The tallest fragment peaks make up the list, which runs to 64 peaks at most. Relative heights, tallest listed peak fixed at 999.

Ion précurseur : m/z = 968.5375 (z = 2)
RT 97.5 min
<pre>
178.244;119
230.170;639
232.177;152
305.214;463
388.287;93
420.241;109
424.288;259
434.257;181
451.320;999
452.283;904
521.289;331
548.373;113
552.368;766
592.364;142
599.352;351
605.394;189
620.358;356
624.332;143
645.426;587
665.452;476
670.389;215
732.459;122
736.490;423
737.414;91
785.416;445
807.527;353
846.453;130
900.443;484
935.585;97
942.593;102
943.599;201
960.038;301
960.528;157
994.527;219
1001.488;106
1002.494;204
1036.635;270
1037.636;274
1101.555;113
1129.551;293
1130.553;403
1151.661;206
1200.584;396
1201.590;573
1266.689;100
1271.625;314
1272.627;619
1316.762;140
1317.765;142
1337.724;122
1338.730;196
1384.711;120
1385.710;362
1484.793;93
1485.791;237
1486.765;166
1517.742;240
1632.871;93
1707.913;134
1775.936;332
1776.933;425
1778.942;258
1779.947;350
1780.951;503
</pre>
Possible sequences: {"[TMTpro]-FFADDTQAALTK[TMTpro]": "99%"}
Chemical formula: C76[13C]14H140N16[15N]4O26 | Share of listed intensity explained: 53% | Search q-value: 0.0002 | From protein: E3 UFM1-protein ligase 1 (UFL1, O94874) | Location: 560-571 | Organism: Homo sapiens | Measured neutral mass: 1935.060 Da
Fragment assignments:
305.214: whole tag
424.288: a_1
451.320: y_1
452.283: b_1
552.368: y_2
599.352: b_2
665.452: y_3
670.389: b_3
736.490: y_4
785.416: b_4
807.527: y_5
900.443: b_5
935.585: y_6
1001.488: b_6
1036.635: y_7
1037.636: y_7 iso1
1101.555: a_7
1129.551: b_7
1130.553: b_7 iso1
1151.661: y_8
1200.584: b_8
1201.590: b_8 iso1
1266.689: y_9
1271.625: b_9
1337.724: y_10
1338.730: y_10 iso1
1384.711: b_10
1484.793: y_11

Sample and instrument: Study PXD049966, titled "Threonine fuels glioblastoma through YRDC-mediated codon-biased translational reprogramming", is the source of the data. Taxon: Homo sapiens. Conditions of this sample: strain: GSC456; material: glioblastoma stem cells; health: glioblastoma; fraction: 04. Proteolytic enzyme: trypsin. How were the spectra acquired? On Orbitrap Fusion Lumos, using HCD.